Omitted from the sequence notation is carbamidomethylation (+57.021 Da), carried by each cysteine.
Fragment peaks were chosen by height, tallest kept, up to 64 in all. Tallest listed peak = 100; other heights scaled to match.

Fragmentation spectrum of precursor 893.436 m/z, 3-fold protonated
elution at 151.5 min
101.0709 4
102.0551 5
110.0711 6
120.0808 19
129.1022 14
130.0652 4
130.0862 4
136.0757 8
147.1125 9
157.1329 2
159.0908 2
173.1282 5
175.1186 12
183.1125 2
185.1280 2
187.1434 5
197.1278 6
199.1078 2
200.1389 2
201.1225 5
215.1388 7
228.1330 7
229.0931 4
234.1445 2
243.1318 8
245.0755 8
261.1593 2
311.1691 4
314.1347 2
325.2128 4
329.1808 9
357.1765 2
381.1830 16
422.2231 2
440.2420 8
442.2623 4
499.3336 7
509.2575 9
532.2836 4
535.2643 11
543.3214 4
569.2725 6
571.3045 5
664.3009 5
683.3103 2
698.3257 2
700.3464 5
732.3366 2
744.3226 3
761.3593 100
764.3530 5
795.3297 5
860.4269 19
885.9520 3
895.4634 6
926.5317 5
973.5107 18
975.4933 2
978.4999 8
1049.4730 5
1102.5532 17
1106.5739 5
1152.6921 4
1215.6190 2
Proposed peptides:
1) LTNLEEFMAANNNLELVPESLCR at M+1 (0.60)
2) LTNLEEFMAAN[Deamidated]NNLELVPESLCR (0.10)
3) LTNLEEFMAANN[Deamidated]NLELVPESLCR (0.10)
4) LTNLEEFMAANNN[Deamidated]LELVPESLCR (0.10)
Organism: Homo sapiens
Neutral mass: 2677.286 Da (M+1 peak)
Assignments, assuming the first:
761.36,y_6
860.43,y_7
120.08,F immonium
973.51,y_8
1102.55,y_9
381.18,y_6++
175.12,y_1
535.26,y_4
329.18,b_3
243.13,int. LE
215.14,b_2
228.13,int. NL
197.13,b_2-H2O
187.14,a_2
700.35,b_6
201.12,int. SL
664.30,y_5
571.30,b_5
173.13,int. SL-CO
102.06,E immonium
229.09,int. NN
311.17,b_3-H2O
442.26,b_4
200.14,int. NL-CO
183.11,int. SL-H2O
357.18,int. NLE
314.13,int. PES

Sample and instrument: Species: Homo sapiens. Sample conditions: strain: primary erythroid progenitor (CFU-E) cells; material: whole cell lysate; clinical group: healthy donor; treatment: unstimulated, growth factor deprived; method: label-free LC-MS/MS, Q Exactive. Proteins were subjected to digestion with trypsin. The method of fragmentation was HCD.